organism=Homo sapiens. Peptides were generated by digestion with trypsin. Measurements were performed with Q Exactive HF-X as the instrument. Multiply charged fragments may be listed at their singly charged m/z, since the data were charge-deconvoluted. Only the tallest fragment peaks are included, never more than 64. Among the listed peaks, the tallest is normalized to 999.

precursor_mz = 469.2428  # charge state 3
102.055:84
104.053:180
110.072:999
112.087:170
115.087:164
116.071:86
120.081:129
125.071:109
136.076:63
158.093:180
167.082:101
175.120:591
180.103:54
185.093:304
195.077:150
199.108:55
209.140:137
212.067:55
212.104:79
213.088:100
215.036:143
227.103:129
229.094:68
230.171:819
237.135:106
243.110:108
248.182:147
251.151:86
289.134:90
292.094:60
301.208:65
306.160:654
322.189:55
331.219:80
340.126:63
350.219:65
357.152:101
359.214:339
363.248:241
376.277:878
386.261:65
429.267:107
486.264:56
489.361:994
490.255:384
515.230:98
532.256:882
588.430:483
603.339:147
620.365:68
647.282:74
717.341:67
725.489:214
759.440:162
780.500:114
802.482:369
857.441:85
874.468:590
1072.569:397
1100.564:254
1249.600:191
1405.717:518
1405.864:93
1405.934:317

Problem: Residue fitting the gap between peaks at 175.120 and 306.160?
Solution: Measured gap 131.040 versus residue mass 131.040: a match to methionine (M).

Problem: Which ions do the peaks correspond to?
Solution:
175.120 → y1 +R
306.160 → y2 +M
532.256 → y4 +PE
647.282 → y5 +D
359.214 → b1 +[+229.1629]-E
490.255 → b2 +M
603.339 → b3 +L
759.440 → b4 +R
874.468 → b5 +D
486.264 → b6(2+) +P
1100.564 → b7 +E
158.093 → y1-17
289.134 → y2-17
515.230 → y4-17
857.441 → b5-17
331.219 → a1
1072.569 → a7
1405.717 → precursor
102.055 → imm(E)
104.053 → imm(M)
112.087 → imm(R-17)
230.171 → cleaved tag

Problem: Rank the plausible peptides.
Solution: [+229.1629]-EMLRDPEMR
How sure: 0.99

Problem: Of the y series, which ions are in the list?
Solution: y1, y2, y4 and y5.